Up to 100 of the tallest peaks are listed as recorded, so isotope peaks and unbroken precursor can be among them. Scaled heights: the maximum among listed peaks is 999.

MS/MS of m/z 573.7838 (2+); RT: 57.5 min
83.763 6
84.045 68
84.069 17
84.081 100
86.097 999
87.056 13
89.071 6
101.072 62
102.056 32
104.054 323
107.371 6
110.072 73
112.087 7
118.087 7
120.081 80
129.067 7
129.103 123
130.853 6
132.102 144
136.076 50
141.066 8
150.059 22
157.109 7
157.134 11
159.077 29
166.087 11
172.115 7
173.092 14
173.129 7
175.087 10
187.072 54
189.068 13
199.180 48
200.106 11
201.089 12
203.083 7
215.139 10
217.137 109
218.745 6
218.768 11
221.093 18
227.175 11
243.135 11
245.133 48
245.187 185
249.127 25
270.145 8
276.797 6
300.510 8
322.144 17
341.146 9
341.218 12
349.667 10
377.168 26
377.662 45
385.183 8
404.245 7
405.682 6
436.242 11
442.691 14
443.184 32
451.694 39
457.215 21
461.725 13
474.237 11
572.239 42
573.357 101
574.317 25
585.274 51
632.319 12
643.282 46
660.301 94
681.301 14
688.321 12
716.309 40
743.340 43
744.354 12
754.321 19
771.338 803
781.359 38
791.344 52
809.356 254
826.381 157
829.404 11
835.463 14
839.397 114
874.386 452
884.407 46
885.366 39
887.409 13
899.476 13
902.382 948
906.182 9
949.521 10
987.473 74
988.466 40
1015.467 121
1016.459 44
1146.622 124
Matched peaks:
y1 +I: 132.102
y2 +L: 245.187
b2 +GE: 187.072
b4 +NR: 457.215
b6 +DA: 643.282
b6²⁺: 322.144
b7 +Q: 771.338
b8 +M: 902.382
b8²⁺: 451.694
b9 +L: 1015.467
y2-H2O: 227.175
b7-H2O²⁺: 377.168
b7-NH3²⁺: 377.662
b8-H2O²⁺: 442.691
b8-NH3²⁺: 443.184
a2: 159.077
a7: 743.340
a8: 874.386
a9: 987.473
internal-ML-CO: 217.137
internal-ML: 245.133
imm. E-H2O: 84.045
imm. L/I: 86.097
imm. N: 87.056
imm. Q: 101.072
imm. E: 102.056
imm. M: 104.054
imm. R-NH3: 112.087
Peptide call: GENRDAQMLI
Assignment confidence: near certain
Also possible: -
Chemical formula: C46H79N15O17S; Calculated monoisotopic mass: 1145.5499 Da; Error: +2.7 ppm; Intensity explained: 68%; Backbone bonds with an ion: 6 of 9; Order not fixed by the main ion series: G1-E2, N3-R4, D5-A6

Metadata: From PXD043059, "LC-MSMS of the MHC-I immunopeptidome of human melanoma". The sample under study is from Homo sapiens. Undigested sample; no protease applied. Data acquired on orbitrap.